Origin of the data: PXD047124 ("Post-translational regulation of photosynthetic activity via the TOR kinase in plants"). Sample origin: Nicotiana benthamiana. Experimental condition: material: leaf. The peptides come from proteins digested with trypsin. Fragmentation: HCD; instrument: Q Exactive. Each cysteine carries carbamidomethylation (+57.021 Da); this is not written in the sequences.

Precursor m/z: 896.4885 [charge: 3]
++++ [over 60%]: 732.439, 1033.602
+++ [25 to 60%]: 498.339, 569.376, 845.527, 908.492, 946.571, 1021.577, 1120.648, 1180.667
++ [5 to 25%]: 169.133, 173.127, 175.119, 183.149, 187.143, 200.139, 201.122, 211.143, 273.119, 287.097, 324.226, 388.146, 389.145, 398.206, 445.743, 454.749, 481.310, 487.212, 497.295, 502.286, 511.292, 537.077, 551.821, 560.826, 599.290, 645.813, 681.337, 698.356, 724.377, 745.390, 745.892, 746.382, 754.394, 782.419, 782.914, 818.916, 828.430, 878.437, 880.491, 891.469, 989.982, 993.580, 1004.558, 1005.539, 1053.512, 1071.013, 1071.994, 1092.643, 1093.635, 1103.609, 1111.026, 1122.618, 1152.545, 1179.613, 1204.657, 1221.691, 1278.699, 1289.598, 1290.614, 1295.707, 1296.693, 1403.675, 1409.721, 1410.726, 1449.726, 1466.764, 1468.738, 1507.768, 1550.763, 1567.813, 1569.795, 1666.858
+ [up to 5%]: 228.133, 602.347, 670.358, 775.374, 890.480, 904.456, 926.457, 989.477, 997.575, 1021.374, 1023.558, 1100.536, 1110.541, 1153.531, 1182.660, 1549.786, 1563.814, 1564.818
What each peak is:
173.127,internal VT-CO
175.119,y1
183.149,internal PI-CO
201.122,internal VT
211.143,internal PI
273.119,internal TGN
287.097,internal GND
324.226,internal PII
388.146,internal TGND
398.206,b7++
445.743,b8-H2O++
454.749,b8++
481.310,y4-NH3
498.339,y4
502.286,b9-H2O++
511.292,b9++
551.821,b10-H2O++
560.826,b10++
569.376,y5
599.290,b5
602.347,b11-H2O++
670.358,a6
681.337,b6-NH3
698.356,b6
732.439,y6
745.390,b14-H2O++
745.892,b14-NH3++
754.394,b14++
818.916,b15-H2O++
845.527,y7
890.480,y16++
891.469,b8-NH3
908.492,b8
946.571,y8
993.580,a9
1004.558,b9-NH3
1021.577,b9
1033.602,y9
1092.643,a10
1103.609,b10-NH3
1120.648,b10
1180.667,y10
1204.657,b11-NH3
1221.691,b11
1278.699,b12
1295.707,y11
1409.721,y12
1410.726,y12 iso1
1449.726,y13-NH3
1466.764,y13
1507.768,b14
1549.786,y14-H2O
1550.763,y14-NH3
1567.813,y14
1666.858,y15
Candidate sequences:
1. QENARVPIIVTGNDFSTLYAPLIR (prob. 0.99)
Modifications: none | Monoisotopic mass: 2686.4442 Da | Mass error: -0.2 ppm | Share of listed intensity explained: 77% | Precursor neutral mass: 2686.444 Da